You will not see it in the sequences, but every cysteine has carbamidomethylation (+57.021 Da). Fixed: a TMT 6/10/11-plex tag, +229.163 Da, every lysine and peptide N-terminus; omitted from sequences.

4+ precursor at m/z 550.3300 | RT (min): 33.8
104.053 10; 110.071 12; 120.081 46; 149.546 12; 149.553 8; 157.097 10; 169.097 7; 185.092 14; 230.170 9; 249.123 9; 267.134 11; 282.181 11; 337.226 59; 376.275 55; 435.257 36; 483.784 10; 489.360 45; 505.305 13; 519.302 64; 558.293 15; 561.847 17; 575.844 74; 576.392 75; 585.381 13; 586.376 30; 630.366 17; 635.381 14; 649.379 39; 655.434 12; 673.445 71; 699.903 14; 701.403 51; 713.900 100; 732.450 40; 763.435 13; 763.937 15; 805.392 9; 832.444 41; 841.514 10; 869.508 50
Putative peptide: ELLFHPALFEVPSLK, 0.99
Molecular formula: C101[13C]8H170N20[15N]2O25; Calculated mass: 2197.2917 Da; Precursor error: -0.3 ppm; Share of listed intensity explained: 78%; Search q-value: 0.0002; Species: Homo sapiens; Order not fixed by the main ion series: E1-L3
Peak labels:
376.28 → y1
489.36 → y2
576.39 → y3
673.45 → y4
337.23 → y4++
585.38 → b3
732.45 → b4
869.51 → b5
435.26 → b5++
483.78 → b6++
519.30 → b7++
575.84 → b8++
649.38 → b9++
713.90 → b10++
763.44 → b11++
655.43 → y4-H2O
841.51 → a5
157.10 → internal PS-CO
169.10 → internal PA
185.09 → internal PS
282.18 → internal PAL
558.29 → internal PALFE
110.07 → immonium H
120.08 → immonium F
230.17 → whole tag
763.94 → b11++ iso1

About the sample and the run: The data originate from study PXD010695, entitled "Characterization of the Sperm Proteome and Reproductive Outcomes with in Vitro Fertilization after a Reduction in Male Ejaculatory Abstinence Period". Material from Homo sapiens was analysed. The study asks why semen from a short ejaculatory abstinence gives better sperm quality and IVF outcomes. Normal men gave a semen sample after 3–7 days of abstinence and a second one after 1–3 hours, and sperm proteomes and protein lysine modifications were compared between the two abstinence periods. Sample conditions: material: sperm from semen; clinical group: normal. Proteolytic enzyme: trypsin. Precursors were fragmented using HCD; instrument: Orbitrap Fusion.